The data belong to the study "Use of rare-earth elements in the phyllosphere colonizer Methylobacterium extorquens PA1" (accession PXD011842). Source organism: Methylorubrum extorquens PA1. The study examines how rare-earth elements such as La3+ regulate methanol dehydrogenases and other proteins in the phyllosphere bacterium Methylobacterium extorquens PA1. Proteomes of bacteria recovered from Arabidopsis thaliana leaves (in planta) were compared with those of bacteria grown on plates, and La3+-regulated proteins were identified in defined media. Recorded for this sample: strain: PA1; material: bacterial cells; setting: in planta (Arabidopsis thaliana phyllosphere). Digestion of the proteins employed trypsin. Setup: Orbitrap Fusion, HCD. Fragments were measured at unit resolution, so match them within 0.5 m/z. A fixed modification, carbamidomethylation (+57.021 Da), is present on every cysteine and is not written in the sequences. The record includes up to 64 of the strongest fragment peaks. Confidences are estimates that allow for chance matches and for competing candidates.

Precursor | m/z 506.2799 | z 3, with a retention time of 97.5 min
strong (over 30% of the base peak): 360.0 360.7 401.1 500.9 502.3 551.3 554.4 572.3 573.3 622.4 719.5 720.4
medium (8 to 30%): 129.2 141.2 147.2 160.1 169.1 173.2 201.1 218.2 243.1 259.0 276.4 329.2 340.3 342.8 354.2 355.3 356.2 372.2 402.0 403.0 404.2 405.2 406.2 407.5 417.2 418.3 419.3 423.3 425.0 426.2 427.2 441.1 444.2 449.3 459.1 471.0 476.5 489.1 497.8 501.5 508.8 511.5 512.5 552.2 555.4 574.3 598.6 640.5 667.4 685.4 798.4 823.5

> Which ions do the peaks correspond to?
147.2	y1
218.2	y2
404.2	y4
551.3	y5
276.4	y5++
622.4	y6
719.5	y7
360.0	y7++
201.1	b2
572.3	b5
685.4	b6
798.4	b7
329.2	y3-H2O
554.4	b5-H2O
667.4	b6-H2O
552.2	y5 isotope
720.4	y7 isotope

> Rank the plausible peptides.
LSLEEILPAFGEAK
ID confidence: firm
Alternative assignments: none close

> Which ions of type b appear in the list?
b2, b5, b6 and b7.